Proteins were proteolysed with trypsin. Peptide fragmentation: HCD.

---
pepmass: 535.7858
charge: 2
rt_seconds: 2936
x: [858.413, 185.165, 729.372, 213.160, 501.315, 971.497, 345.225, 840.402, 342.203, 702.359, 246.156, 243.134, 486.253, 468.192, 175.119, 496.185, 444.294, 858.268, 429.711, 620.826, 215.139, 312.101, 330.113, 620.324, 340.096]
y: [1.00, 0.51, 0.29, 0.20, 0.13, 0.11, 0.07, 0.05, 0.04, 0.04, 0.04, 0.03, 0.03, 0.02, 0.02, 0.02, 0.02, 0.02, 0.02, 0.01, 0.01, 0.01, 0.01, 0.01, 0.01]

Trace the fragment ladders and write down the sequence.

For precursor m/z 535.7858 and charge 2+: neutral mass 1069.557 Da.

The y series is read from the C-terminus and starts from water plus a proton (19.018):
y1 175.119: +156.101 = R
y2 246.156: +71.037 = A
y3 345.225: +99.069 = V
y4 444.294: +99.069 = V
y5 501.315: +57.021 = G
y6 729.372: +228.057 = C(+125.05)
y7 858.413: +129.041 = E
y8 971.497: +113.084 = L/I
How far from the last y ion to MH+? 99.07 = V

Here is the b series, read from the N-terminus and starting from a proton (1.007):
b2 213.160: +212.153 = a gap, perhaps L/I + V
b3 342.203: +129.043 = E

The assignment is VIEC(+125.05)GVVAR, and calculation gives its mass as 1069.559 Da. Telling L from I takes more than these masses.

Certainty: firm
Ions assigned:
y1+ 175.119
y2+ 246.156
y3+ 345.225
y4+ 444.294
y5+ 501.315
y6+ 729.372
y7+ 858.413
y7++ 429.711
y8+ 971.497
y8++ 486.253
b2+ 213.160
b3+ 342.203
y7-H2O+ 840.402
a2+ 185.165
int(IE-CO) 215.139
int(IE) 243.134